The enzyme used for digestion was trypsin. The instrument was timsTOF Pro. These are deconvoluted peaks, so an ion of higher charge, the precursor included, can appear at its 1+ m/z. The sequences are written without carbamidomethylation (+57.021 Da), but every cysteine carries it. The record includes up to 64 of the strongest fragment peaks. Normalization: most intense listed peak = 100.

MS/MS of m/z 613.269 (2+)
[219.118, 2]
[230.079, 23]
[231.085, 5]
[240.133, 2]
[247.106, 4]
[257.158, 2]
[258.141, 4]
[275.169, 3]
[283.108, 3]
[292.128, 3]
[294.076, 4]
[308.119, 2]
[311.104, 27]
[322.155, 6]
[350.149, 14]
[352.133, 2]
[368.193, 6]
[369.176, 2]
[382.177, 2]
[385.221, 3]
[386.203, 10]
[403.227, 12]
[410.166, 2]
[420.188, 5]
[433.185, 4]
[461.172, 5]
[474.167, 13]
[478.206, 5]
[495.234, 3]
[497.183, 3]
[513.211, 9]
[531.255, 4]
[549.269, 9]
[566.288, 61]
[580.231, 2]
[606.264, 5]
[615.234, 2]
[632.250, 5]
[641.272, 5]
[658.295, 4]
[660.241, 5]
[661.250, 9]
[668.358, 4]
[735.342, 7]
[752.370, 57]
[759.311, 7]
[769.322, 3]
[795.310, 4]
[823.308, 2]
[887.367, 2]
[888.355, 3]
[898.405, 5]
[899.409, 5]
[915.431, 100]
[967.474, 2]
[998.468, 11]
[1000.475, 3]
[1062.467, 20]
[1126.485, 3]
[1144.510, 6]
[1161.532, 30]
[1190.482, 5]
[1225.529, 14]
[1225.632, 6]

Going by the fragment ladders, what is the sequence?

The precursor appears at m/z 613.269 with charge 2+; its neutral mass is 1224.523 Da.

y ions: C-terminus first, starting mass water plus a proton (19.018):
y2 275.169: +256.151 = a gap that fits K + Q (order open)
y3 403.227: +128.058 = Q
y4 566.288: +163.061 = Y
y5 752.370: +186.082 = W
y6 915.431: +163.061 = Y
y7 1062.467: +147.036 = M(+15.99)
The whole peptide (MH+) lies 163.06 above the last y ion, matching Y

b series from the N-terminal end, starting value H+ (1.007):
b2 311.104: +310.097 = a gap that fits M(+15.99) + Y (order open)
b3 474.167: +163.063 = Y
b4 660.241: +186.074 = W
b5 823.308: +163.067 = Y
Remainder from the last b ion to MH+ minus water: 384.21 = a gap, left open

Putting the steps together: YM(ox)YWYQ{256.151}. This is not a full sequence.

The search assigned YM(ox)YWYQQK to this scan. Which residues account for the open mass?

QK accounts for the 256.151 gap (calc. 256.154).
The whole peptide comes to 1224.527 Da, against 1224.523 measured.

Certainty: 99%
Labelled peaks:
ion	m/z
y2+	275.169
y3+	403.227
y4+	566.288
y5+	752.370
y6+	915.431
y7+	1062.467
b2+	311.104
b3+	474.167
b4+	660.241
b5+	823.308
y2-H2O+	257.158
y2-NH3+	258.141
y3-NH3+	386.203
y4-NH3+	549.269
y5-NH3+	735.342
y6-NH3+	898.405
y7-CH4SO+	998.468
b2-CH4SO+	247.106
b3-CH4SO+	410.166
b5-CH4SO+	759.311
b6-CH4SO+	887.367
a2+	283.108
a4+	632.250
a5+	795.310
parent+	1225.529
internal YQ	292.128
internal YW-CO	322.155
internal YW	350.149
internal YQQ	420.188
internal WYQ	478.206
internal M(ox)YW	497.183
internal YWY	513.211
internal WYQQ	606.264
internal YWYQ	641.272
y6-NH3+ M+1	899.409